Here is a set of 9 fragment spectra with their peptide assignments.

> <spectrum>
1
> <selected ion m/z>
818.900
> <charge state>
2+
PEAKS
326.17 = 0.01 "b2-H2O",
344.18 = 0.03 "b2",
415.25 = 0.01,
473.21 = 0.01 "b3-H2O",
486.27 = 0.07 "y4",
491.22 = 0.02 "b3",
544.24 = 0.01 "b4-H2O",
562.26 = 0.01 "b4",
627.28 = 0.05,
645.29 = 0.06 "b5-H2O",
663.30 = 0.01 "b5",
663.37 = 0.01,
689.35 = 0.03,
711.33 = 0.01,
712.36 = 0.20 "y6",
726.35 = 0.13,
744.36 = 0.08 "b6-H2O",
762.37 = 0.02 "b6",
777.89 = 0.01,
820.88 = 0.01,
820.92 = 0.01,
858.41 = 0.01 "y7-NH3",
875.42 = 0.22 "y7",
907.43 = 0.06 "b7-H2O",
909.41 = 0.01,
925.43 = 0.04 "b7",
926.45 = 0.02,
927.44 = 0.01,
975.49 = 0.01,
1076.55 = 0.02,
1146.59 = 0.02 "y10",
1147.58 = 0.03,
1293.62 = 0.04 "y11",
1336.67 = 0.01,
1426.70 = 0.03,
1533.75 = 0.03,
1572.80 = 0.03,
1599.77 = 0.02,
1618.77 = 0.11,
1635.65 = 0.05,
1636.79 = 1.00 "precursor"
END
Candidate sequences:
#1 EK(hib)M(ox)ATVYPEPQNK (strong)

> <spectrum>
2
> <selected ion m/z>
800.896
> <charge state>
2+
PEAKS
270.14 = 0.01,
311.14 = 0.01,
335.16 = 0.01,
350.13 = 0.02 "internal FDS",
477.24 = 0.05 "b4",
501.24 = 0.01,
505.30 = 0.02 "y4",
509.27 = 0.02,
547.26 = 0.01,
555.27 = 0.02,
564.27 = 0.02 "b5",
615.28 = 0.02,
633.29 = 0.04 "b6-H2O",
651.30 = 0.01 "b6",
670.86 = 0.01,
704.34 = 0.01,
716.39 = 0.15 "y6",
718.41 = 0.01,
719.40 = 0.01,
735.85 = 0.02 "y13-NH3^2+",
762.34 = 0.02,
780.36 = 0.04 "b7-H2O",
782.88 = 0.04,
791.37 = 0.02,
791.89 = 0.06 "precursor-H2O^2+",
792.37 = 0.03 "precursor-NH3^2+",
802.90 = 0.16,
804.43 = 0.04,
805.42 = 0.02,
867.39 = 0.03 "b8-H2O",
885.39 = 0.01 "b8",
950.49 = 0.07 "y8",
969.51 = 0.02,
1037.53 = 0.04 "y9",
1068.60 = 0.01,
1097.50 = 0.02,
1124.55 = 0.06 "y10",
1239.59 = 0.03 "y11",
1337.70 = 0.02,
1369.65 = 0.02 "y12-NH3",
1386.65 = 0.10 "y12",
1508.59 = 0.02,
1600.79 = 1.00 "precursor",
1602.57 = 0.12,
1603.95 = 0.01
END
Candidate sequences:
#1 LTFDSSFSPNTGK(lac)K (strong)

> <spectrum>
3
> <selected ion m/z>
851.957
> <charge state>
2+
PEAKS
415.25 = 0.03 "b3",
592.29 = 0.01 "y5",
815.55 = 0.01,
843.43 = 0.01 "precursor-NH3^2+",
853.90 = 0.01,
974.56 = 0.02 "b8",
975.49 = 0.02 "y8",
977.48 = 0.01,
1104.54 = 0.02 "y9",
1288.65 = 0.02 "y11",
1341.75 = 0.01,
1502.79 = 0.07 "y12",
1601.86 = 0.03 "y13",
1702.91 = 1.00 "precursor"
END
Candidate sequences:
#1 TVK(hib)ALEFVHTESQK (strong)

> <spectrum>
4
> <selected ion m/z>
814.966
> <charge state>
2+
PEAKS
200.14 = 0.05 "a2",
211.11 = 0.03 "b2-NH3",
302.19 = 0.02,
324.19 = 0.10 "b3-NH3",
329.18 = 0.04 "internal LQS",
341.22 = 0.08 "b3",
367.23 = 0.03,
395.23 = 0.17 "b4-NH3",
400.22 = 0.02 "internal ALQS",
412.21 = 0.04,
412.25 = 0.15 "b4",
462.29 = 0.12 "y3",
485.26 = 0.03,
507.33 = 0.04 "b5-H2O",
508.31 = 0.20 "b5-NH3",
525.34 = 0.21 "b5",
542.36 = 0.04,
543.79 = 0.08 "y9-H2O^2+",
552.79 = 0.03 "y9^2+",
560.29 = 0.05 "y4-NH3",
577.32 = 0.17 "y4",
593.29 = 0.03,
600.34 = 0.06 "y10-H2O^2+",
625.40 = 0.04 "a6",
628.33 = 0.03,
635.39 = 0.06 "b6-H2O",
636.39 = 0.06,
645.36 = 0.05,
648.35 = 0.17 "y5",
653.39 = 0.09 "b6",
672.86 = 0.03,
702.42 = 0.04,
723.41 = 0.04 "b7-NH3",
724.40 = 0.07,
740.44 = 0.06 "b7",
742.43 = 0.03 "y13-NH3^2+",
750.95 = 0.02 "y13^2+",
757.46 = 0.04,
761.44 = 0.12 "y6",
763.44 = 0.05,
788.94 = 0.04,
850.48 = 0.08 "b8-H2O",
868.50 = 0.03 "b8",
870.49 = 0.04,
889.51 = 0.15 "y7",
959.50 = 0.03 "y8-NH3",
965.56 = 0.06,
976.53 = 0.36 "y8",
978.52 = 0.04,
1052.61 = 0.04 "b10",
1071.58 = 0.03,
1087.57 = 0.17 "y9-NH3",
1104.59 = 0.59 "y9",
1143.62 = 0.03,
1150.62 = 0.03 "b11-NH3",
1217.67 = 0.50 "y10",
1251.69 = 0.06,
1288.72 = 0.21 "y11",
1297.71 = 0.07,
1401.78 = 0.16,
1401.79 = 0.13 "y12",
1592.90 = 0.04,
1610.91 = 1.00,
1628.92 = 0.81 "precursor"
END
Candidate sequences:
#1 QVLALQSQLADTK(hib)K (strong)

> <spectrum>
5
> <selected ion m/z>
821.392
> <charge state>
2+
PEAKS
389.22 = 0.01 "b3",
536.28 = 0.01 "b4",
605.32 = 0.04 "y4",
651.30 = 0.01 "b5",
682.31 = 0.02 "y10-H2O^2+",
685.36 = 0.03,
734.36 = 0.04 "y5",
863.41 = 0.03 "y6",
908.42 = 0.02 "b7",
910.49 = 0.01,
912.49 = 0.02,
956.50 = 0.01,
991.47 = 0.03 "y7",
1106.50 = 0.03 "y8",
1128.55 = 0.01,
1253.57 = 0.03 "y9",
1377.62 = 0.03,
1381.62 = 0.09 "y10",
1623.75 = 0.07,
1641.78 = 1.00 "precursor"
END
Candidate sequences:
#1 FIQFDQEEDTK(hib)R (strong)

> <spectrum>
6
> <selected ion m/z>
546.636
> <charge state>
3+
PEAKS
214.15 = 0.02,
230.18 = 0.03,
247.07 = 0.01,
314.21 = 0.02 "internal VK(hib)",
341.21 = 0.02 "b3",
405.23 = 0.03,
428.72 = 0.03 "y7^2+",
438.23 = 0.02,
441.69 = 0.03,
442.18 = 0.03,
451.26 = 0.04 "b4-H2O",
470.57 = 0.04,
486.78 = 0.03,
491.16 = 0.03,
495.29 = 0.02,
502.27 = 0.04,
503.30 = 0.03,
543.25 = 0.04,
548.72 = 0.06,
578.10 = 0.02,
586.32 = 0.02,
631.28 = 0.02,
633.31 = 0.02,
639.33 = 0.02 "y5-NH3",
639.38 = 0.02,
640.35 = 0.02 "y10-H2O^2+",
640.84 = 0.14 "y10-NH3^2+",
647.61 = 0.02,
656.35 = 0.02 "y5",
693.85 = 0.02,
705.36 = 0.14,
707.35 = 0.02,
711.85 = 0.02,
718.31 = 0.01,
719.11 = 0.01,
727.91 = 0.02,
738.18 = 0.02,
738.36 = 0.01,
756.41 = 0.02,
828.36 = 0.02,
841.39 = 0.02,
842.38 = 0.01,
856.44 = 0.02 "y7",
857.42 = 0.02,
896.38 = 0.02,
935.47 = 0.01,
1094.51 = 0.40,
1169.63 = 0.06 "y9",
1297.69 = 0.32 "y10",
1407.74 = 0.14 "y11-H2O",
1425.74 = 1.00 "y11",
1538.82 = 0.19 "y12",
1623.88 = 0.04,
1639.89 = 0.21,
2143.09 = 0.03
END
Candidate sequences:
#1 VLQQVK(hib)AESEHKR (strong)

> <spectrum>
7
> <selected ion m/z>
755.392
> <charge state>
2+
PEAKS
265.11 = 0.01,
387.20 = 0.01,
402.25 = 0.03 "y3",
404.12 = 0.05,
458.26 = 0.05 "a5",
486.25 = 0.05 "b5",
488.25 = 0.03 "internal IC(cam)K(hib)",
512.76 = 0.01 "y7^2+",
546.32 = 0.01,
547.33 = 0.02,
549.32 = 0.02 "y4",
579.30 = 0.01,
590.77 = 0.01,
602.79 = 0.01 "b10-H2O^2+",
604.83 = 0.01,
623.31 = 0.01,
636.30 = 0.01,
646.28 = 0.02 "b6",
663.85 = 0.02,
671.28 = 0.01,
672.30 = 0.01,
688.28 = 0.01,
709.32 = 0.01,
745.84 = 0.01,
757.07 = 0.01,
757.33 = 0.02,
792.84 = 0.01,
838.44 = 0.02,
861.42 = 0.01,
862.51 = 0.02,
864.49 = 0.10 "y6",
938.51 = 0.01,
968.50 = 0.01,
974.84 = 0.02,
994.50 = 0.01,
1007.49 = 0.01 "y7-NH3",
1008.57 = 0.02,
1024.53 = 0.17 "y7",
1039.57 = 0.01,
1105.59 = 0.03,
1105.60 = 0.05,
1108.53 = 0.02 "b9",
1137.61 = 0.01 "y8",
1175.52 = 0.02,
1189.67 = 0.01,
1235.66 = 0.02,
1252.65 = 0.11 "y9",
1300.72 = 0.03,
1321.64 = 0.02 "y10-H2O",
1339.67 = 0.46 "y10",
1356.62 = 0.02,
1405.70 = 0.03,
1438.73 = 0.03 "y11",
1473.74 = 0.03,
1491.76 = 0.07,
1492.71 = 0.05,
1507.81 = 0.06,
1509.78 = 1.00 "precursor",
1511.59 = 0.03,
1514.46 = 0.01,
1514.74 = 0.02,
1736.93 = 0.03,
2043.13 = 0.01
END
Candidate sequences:
#1 AVSDIC(cam)K(hib)TFNIR (strong)

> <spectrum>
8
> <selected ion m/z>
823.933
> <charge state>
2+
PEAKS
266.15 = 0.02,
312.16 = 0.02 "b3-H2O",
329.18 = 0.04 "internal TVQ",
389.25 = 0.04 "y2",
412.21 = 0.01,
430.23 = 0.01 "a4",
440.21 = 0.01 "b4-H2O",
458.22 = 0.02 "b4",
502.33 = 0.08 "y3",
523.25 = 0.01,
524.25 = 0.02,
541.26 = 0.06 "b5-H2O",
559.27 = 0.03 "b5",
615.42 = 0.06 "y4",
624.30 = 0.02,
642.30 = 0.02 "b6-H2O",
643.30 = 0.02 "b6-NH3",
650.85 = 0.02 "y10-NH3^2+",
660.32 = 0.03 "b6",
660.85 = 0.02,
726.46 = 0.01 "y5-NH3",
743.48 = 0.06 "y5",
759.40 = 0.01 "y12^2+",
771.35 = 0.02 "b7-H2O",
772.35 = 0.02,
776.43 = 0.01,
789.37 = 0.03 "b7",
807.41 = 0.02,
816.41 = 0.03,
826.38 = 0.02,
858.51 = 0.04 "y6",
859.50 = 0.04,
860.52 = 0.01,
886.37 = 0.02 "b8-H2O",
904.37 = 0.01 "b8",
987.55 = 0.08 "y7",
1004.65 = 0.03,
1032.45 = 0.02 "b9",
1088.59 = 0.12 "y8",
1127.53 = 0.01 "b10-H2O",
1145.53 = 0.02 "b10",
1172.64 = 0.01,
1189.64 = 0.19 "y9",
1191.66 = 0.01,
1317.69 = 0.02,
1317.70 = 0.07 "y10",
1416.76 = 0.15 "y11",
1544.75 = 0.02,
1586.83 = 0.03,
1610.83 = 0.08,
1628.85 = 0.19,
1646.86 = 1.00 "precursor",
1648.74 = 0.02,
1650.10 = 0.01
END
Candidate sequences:
#1 ETVQTTEDQILK(hib)R (strong)

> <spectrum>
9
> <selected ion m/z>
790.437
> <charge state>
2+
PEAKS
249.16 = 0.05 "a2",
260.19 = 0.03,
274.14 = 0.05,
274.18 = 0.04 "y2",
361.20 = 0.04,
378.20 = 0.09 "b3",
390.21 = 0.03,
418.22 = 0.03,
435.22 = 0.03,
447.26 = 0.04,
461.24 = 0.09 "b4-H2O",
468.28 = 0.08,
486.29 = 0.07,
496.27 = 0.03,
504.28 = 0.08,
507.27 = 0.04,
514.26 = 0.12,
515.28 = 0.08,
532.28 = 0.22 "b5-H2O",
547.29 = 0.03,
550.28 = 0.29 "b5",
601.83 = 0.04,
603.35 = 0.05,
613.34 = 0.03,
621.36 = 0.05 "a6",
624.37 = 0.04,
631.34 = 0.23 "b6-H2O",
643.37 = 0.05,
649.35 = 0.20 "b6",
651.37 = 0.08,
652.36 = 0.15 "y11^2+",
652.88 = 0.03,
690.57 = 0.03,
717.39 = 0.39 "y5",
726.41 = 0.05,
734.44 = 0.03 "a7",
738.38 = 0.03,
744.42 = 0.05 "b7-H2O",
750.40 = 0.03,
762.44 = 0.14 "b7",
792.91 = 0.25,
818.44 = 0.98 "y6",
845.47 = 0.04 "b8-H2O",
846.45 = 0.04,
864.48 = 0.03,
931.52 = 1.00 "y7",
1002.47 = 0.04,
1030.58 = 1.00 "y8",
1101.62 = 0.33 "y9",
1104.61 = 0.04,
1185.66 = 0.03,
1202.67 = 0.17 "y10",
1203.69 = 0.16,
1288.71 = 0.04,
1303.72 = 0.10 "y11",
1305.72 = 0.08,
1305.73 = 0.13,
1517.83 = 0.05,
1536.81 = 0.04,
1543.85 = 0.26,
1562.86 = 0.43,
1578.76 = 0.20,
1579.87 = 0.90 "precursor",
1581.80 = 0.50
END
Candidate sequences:
#1 YLTTAVITNK(hib)DVR (strong)

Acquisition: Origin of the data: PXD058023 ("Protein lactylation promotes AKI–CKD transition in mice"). The sample was taken from Mus musculus. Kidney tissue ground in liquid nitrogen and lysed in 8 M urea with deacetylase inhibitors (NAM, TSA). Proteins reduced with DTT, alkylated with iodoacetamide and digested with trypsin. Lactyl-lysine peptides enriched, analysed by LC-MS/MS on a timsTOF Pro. The enzyme used for digestion was trypsin. What were the spectra measured on? timsTOF Pro. Fragment peaks have been charge-reduced to 1+ wherever their charge could be determined.